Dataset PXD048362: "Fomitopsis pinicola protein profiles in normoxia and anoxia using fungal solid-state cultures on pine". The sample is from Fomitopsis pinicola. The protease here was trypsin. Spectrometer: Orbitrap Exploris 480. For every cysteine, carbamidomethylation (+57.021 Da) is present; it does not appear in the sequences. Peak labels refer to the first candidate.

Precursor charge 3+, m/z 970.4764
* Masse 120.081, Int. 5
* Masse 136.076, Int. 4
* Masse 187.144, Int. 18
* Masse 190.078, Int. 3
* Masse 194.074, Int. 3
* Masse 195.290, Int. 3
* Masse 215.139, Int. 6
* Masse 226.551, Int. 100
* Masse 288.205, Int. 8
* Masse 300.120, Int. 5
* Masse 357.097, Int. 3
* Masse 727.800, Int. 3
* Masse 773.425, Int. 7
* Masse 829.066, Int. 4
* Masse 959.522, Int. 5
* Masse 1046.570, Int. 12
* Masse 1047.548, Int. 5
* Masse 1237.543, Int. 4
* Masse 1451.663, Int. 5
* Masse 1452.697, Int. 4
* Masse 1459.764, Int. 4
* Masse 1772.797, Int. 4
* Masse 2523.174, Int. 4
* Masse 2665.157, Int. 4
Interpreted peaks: 288.205 -> y2 +LR, 773.425 -> y6, 959.522 -> y8 +SV, 1046.570 -> y9 +S, 215.139 -> b2 +TL, 1451.663 -> b13, 187.144 -> a2, 300.120 -> int(PDS), 120.081 -> immonium F, 136.076 -> immonium Y
Candidates:
* TLSFSENGYHMLAPDSLSSVAIWDLR: 60%
Observed mass: 2908.407 Da